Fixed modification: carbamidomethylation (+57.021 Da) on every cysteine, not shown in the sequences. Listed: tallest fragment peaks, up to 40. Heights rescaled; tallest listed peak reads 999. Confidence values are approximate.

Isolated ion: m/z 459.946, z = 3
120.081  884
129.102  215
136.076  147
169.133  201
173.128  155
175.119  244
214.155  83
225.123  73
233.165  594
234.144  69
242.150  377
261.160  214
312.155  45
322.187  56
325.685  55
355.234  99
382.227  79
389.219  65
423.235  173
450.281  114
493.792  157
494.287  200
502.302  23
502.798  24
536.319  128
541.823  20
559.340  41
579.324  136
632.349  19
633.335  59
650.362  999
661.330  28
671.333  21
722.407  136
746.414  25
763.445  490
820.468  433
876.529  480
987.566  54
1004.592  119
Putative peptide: LFLQLIAEFKR, probability 0.98
Modified residues: none | Matched intensity: 75% | Bonds covered: 8 of 10 | Precursor neutral mass: 1376.816 Da | Residues whose order the peaks leave open: L1-F2, F9-K10
Fragment annotation:
120.081  884 "imm. F"
129.102  215 "?"
136.076  147 "?"
169.133  201 "?"
173.128  155 "?"
175.119  244 "y1"
214.155  83 "int LQ-CO"
225.123  73 "?"
233.165  594 "a2"
234.144  69 "?"
242.150  377 "int LQ"
261.160  214 "b2"
312.155  45 "?"
322.187  56 "?"
325.685  55 "y5++"
355.234  99 "int LQL"
382.227  79 "y6++"
389.219  65 "int FLQ"
423.235  173 "?"
450.281  114 "y3"
493.792  157 "y8-H2O++"
494.287  200 "y8-NH3++"
502.302  23 "b4"
502.798  24 "y8++"
536.319  128 "?"
541.823  20 "?"
559.340  41 "y9++"
579.324  136 "y4"
632.349  19 "y5-H2O"
633.335  59 "y5-NH3"
650.362  999 "y5"
661.330  28 "?"
671.333  21 "?"
722.407  136 "?"
746.414  25 "y6-NH3"
763.445  490 "y6"
820.468  433 "?"
876.529  480 "y7"
987.566  54 "y8-NH3"
1004.592  119 "y8"

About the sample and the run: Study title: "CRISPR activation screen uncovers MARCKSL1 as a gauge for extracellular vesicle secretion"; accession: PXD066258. Material from Homo sapiens was analysed. Cleaved with trypsin. Peptide fragmentation: HCD.